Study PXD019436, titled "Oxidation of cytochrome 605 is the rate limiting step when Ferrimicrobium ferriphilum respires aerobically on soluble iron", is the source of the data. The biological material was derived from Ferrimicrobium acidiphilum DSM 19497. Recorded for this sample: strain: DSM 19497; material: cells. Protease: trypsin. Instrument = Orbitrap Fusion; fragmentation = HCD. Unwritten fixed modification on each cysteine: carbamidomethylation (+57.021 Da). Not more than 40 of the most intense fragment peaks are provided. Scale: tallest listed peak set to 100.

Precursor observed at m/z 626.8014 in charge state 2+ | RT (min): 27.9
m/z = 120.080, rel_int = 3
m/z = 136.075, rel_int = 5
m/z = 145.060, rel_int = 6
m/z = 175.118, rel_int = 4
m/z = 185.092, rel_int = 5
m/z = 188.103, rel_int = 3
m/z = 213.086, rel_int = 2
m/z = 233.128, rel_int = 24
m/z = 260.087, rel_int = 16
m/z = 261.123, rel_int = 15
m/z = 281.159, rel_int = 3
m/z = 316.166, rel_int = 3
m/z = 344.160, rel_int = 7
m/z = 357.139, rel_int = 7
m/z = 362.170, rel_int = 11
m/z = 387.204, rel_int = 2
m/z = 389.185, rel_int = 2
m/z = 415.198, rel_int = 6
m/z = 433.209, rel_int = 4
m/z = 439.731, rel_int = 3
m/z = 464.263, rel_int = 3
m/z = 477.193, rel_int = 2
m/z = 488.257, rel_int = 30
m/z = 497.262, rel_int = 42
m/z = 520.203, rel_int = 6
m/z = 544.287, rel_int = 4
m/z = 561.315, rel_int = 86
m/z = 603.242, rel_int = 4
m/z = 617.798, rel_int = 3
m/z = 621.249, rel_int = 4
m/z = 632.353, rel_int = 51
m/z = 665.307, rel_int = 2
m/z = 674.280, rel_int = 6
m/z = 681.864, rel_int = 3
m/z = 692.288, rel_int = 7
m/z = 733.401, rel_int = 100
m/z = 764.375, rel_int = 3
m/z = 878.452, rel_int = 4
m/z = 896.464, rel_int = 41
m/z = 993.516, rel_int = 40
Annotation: {"175.118": "y1 +R", "464.263": "y4 +AFA", "561.315": "y5 +P", "632.353": "y6 +A", "733.401": "y7 +T", "896.464": "y8 +Y", "993.516": "y9 +P", "497.262": "y9++", "145.060": "b2 +SG", "260.087": "b3 +D", "357.139": "b4 +P", "520.203": "b5 +Y", "621.249": "b6 +T", "692.288": "b7 +A", "544.287": "y5-NH3", "878.452": "y8-H2O", "439.731": "y8-H2O++", "488.257": "y9-H2O++", "603.242": "b6-H2O", "674.280": "b7-H2O", "617.798": "parent-H2O++", "185.092": "internal-DP-CO", "213.086": "internal-DP", "233.128": "internal-PY-CO", "261.123": "internal-PY", "316.166": "internal-PAF", "344.160": "internal-PYT-H2O", "362.170": "internal-PYT", "387.204": "internal-APAF", "433.209": "internal-PYTA", "120.080": "immonium F", "136.075": "immonium Y"}
Top candidate: SGDPYTAPAFAR
How sure: 0.99
Could also be: none close
Modifications: none
Monoisotopic mass: 1251.5884 Da
Error: -0.1 ppm
Bonds covered: 8 of 11
Observed mass: 1251.588 Da